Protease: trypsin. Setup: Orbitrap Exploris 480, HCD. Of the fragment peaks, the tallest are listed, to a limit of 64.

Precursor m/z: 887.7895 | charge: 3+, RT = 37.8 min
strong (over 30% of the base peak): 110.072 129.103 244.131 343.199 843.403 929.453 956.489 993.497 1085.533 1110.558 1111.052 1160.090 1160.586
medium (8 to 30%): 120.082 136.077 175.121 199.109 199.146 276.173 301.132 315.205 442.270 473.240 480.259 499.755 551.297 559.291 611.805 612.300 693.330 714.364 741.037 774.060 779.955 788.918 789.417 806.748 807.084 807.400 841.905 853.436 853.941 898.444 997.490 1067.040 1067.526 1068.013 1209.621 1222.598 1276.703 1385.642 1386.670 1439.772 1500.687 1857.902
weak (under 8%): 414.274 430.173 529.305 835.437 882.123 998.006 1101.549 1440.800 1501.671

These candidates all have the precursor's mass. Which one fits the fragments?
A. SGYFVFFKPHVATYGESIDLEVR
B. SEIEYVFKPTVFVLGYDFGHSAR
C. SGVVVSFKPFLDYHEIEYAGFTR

Answer: C
Per candidate, the matched b and y ions number 1 for A, 1 for B and 27 for C.

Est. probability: 0.99
Peaks accounted for: 929.453: y15^2 | 244.131: b3 | 1111.052: b20-18^2 | 343.199: b4 | 1085.533: y9 | 956.489: y8 | 1160.586: y19^2+i | 1110.558: y18^2 | 843.403: y7 | 110.072: imm H | 1160.090: y19^2 | 993.497: y16^2 | 693.330: y11^2 | 714.364: y6 | 853.941: b15^2+i | 1067.526: y9-18 | 853.436: b15^2 | 1276.703: b12 | 807.084: y20^3+i | 611.805: y10^2 | 1222.598: y10 | 807.400: y13^2 | 1439.772: b13 | 442.270: b5 | 480.259: y4 | 1385.642: y11 | 1857.902: y15 | 1209.621: y20^2 | 1067.040: y17^2 | 551.297: y5 | 315.205: a4 | 136.077: imm Y | 276.173: y2 | 120.082: imm F | 806.748: y20^3 | 175.121: y1 | 199.146: int VV | 789.417: b14^2+i | 301.132: int YH | 1500.687: y12 | 788.918: b14^2 | 882.123: p-17^3 | 430.173: int YHE | 414.274: a5 | 529.305: b6 | 1101.549: y18-18^2